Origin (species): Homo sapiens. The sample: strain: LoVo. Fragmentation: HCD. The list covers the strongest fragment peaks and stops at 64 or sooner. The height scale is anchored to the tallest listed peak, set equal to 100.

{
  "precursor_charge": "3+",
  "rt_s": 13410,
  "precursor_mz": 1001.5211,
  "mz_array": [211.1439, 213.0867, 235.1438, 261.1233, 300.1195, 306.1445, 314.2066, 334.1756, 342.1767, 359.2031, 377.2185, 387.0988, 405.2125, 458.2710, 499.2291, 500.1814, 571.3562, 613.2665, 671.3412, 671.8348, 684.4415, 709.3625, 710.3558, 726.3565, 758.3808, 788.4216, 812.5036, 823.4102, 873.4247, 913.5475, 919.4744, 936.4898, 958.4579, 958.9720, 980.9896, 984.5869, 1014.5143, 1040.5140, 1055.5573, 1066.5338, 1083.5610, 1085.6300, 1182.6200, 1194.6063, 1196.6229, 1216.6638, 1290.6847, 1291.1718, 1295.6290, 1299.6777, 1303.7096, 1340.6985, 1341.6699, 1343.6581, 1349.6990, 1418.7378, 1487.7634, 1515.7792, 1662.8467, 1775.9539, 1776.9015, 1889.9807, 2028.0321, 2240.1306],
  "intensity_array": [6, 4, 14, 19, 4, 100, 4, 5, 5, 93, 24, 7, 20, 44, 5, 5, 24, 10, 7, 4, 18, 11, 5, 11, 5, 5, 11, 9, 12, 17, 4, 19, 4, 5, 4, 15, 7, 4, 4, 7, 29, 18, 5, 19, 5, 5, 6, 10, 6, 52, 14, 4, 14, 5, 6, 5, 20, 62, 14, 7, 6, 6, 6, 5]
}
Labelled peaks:
* 211.14 = PL internal
* 213.09 = PD internal
* 300.12 = PDS internal
* 306.14 = b3
* 334.18 = AYV internal
* 342.18 = y3-NH3
* 359.20 = y3
* 377.22 = a4
* 405.21 = b4
* 458.27 = y4
* 499.23 = PTYH internal
* 571.36 = y5
* 684.44 = y6
* 709.36 = PLPTYH internal
* 726.36 = PTYHNL internal
* 812.50 = y7
* 823.41 = y15-NH3++
* 913.55 = y8
* 936.49 = y17-H2O++
* 984.59 = y9
* 1085.63 = y10
* 1194.61 = y21++
* 1216.66 = y11
* 1290.68 = y23-H2O++
* 1291.17 = y23-NH3++
* 1299.68 = y23++
* 1303.71 = y12
* 1340.70 = b12
* 1418.74 = y13
* 1487.76 = b13
* 1515.78 = y14
* 1662.85 = y15
* 1775.95 = y16
* 1889.98 = y17
Possible identities:
#1 AAYVPLPTYHNLFPDSMTATQLLVPSR (0.99)
Chemical formula: C138H212N34O39S
Matched intensity: 76%
From protein: RNA-binding protein 39 (RBM39, Q14498)
Order taken from the database: A1-Y3, P5-L6, P7-H10, P25-R27